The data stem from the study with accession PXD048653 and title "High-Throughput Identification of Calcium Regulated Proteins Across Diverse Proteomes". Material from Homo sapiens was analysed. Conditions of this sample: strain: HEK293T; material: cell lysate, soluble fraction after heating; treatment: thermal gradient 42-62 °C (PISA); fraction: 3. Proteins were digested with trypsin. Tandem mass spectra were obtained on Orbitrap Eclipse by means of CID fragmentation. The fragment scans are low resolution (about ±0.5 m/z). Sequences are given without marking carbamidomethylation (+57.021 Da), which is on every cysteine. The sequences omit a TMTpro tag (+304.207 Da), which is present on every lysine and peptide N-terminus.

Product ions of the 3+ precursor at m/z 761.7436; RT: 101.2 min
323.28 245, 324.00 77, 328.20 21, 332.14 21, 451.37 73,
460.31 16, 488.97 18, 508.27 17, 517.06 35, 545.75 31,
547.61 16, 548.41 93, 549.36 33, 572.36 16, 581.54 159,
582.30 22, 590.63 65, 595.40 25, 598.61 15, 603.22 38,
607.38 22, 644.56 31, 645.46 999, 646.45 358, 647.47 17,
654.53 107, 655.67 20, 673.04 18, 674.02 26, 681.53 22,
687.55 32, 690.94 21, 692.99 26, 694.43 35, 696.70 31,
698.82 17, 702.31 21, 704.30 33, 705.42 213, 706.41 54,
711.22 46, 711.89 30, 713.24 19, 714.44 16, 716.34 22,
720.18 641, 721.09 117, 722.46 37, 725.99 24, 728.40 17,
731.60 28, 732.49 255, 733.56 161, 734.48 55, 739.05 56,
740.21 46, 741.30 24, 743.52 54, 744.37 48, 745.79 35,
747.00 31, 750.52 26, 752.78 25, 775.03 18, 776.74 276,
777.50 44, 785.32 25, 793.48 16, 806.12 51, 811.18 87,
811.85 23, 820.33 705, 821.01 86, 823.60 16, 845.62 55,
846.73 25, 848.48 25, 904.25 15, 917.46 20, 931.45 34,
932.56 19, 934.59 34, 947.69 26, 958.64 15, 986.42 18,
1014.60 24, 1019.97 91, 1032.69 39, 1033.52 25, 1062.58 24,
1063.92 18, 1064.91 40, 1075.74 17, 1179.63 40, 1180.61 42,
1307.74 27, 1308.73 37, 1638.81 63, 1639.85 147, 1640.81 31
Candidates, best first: {"DSPTPETFQMLSPPK": "near certain"}
PTMs: only the fixed ones; Molecular formula: C90[13C]14H165N19[15N]4O31S; Monoisotopic mass: 2282.2114 Da; Precursor mass error: -1.0 ppm; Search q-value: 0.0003; Measured neutral mass: 2282.209 Da; Residues the ladder does not order: D1-T4, P5-E6
Fragment matches: 323.28 y3++, 451.37 y1, 548.41 y2, 549.36 y2 isotope, 581.54 b8-H2O++, 645.46 y3, 646.45 y3 isotope, 654.53 b9++, 705.42 b4, 706.41 b4 isotope, 720.18 b10++, 732.49 y4, 776.74 b11++, 811.18 b12-H2O++, 820.33 b12++, 845.62 y5, 846.73 y5 isotope, 931.45 b6, 932.56 b6 isotope, 1032.69 b7, 1033.52 b7 isotope, 1179.63 b8, 1307.74 b9, 1638.81 b12